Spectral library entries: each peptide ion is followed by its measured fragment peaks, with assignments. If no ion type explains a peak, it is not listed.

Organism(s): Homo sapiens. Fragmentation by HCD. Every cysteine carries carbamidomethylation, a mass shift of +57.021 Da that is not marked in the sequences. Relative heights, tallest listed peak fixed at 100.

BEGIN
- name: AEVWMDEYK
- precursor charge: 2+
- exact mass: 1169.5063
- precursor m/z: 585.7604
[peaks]
84.045 Th, 14 "imm(E-H2O)"
84.081 Th, 33 "imm(K-NH3)"
88.040 Th, 3 "imm(D)"
102.055 Th, 35 "imm(E)"
104.053 Th, 3 "imm(M)"
129.102 Th, 100 "y(1)-H2O"
130.087 Th, 9 "y(1)-NH3"
136.076 Th, 16 "imm(Y)"
147.113 Th, 25 "y(1)"
159.092 Th, 19 "imm(W)"
173.092 Th, 63 "a(2)"
201.087 Th, 94 "b(2)"
201.124 Th, 10 "internal EV-CO"
229.118 Th, 3 "internal EV"
245.076 Th, 4 "internal DE"
258.160 Th, 3 "internal VW-CO"
286.155 Th, 11 "internal VW"
300.156 Th, 6 "b(3)"
310.176 Th, 15 "y(2)"
376.114 Th, 4 "internal MDE"
427.670 Th, 4 "y(6)-NH3²⁺"
433.152 Th, 3 "internal WMD"
439.217 Th, 4 "y(3)"
554.251 Th, 17 "y(4)"
562.193 Th, 5 "internal WMDE"
685.284 Th, 32 "y(5)"
871.365 Th, 56 "y(6)"
970.429 Th, 25 "y(7)"
END
Confidence: confident

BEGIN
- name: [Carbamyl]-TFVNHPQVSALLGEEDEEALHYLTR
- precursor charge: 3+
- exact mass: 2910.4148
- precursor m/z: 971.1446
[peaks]
120.081 Th, 14 "imm(F)"
175.119 Th, 25 "y(1)"
187.071 Th, 16 "internal GE"
224.114 Th, 12 "internal NH-CO"
226.118 Th, 20 "internal PQ"
245.076 Th, 14 "internal ED"
252.109 Th, 8 "internal NH"
259.092 Th, 8 "internal EE"
274.118 Th, 42 "b(2)-H2O"
276.166 Th, 40 "y(2)"
292.129 Th, 14 "b(2)"
300.155 Th, 9 "internal LGE"
325.187 Th, 16 "internal PQV"
345.190 Th, 23 "y(5)²⁺"
356.108 Th, 11 "internal EED-H2O"
374.120 Th, 11 "internal EED"
389.250 Th, 31 "y(3)"
391.197 Th, 29 "b(3)"
431.139 Th, 13 "internal GEED"
483.257 Th, 11 "internal PQVSA"
518.253 Th, 20 "b(9)-H2O²⁺"
552.314 Th, 65 "y(4)"
553.772 Th, 21 "b(10)-H2O²⁺"
566.291 Th, 10 "y(9)²⁺"
596.338 Th, 16 "internal PQVSAL"
614.303 Th, 18 "a(5)"
623.805 Th, 12 "y(10)²⁺"
642.299 Th, 37 "b(5)"
689.373 Th, 93 "y(5)"
781.359 Th, 12 "y(13)²⁺"
802.456 Th, 46 "y(6)"
867.410 Th, 17 "b(7)"
873.494 Th, 54 "y(7)"
966.477 Th, 25 "b(8)"
1002.536 Th, 40 "y(8)"
1035.500 Th, 13 "b(9)-H2O"
1053.512 Th, 16 "b(9)"
1106.537 Th, 18 "b(10)-H2O"
1113.568 Th, 11 "y(9)-H2O"
1124.549 Th, 62 "b(10)"
1131.577 Th, 41 "y(9)"
1135.571 Th, 10 "y(20)²⁺"
1220.607 Th, 10 "b(11)-NH3"
1237.631 Th, 63 "b(11)"
1246.605 Th, 46 "y(10)"
1350.713 Th, 18 "b(12)"
1357.641 Th, 10 "y(11)-H2O"
1375.648 Th, 43 "y(11)"
1504.690 Th, 18 "y(12)"
1536.789 Th, 9 "b(14)"
1543.702 Th, 14 "y(13)-H2O"
1561.712 Th, 100 "y(13)"
1674.797 Th, 35 "y(14)"
1787.887 Th, 11 "y(15)"
END
Confidence: confident